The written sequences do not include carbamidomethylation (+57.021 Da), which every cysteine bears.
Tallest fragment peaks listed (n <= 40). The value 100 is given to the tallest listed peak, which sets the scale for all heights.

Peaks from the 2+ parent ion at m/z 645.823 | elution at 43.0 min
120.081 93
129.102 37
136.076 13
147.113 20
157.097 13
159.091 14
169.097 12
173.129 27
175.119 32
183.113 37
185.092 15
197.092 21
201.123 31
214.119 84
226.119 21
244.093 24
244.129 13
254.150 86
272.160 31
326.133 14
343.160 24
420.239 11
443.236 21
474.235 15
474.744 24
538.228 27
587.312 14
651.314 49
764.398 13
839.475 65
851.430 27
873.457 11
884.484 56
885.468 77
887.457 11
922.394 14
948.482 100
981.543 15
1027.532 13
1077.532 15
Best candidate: VNEPSILEM(ox)SR
Match confidence: 0.99
Mods: oxidation on M9
Intensity explained: 42%
Bond coverage: 7 of 10
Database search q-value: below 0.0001
Protein: Apolipoprotein L1 (APOL1, O14791)
Residues: 321-331
Protein's organism: Homo sapiens
Neutral mass: 1289.631 Da
Order not shown by the fragments: V1-N2, E8-S10
Annotation: 175.119 is y1, 197.092 is b2-NH3, 214.119 is b2, 326.133 is b3-NH3, 343.160 is b3, 474.235 is y4-CH4SO, 474.744 is y8^2, 538.228 is y4, 587.312 is y5-CH4SO, 651.314 is y5, 764.398 is y6, 851.430 is y7, 884.484 is y8-CH4SO, 948.482 is y8, 1077.532 is y9

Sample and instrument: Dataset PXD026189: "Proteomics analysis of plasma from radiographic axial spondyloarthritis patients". This one is from Homo sapiens. Plasma depleted of six abundant proteins (Hu6 affinity cartridge), short SDS-PAGE migration, single band excised, trypsin digestion, label-free LC-MS/MS on Q Exactive HF. Experimental condition: material: depleted plasma; treatment: adalimumab; clinical group: axial spondyloarthritis, non-responder. The sample was digested using trypsin. The instrument was Q Exactive HF.